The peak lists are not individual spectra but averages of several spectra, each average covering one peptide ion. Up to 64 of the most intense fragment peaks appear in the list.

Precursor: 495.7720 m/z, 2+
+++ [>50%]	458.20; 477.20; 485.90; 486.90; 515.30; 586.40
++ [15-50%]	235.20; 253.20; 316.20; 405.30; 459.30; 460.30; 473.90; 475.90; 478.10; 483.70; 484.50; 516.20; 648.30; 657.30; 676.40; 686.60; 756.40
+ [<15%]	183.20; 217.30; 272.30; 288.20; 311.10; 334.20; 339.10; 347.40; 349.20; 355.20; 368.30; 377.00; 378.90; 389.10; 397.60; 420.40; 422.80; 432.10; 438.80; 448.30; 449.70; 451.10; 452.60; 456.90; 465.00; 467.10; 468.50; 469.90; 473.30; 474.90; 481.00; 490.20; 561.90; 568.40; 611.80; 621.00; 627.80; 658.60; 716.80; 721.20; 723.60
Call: FSVAAGPSVR
Conf.: 99%
Close rivals: none close
PTMs: none; Share of listed intensity explained: 39%; Bonds covered: 5 of 9; Protein match: Cytochrome c oxidase subunit 6, mitochondrial (cox6, Q9UTF6); Residues: 13-22; Taxon: Schizosaccharomyces pombe
Matched peaks:
217.30 → b2-H2O
235.20 → b2
316.20 → b3-H2O
334.20 → b3
378.90 → y8++
405.30 → b4
458.20 → y4
459.30 → y4 M+1
486.90 → precursor-H2O++
515.30 → y5
516.20 → y5 M+1
586.40 → y6
657.30 → y7
756.40 → y8

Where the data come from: The sample originates from Schizosaccharomyces pombe. Precursor fragmentation: CID. MS2 resolution: low (0.5 m/z tolerance).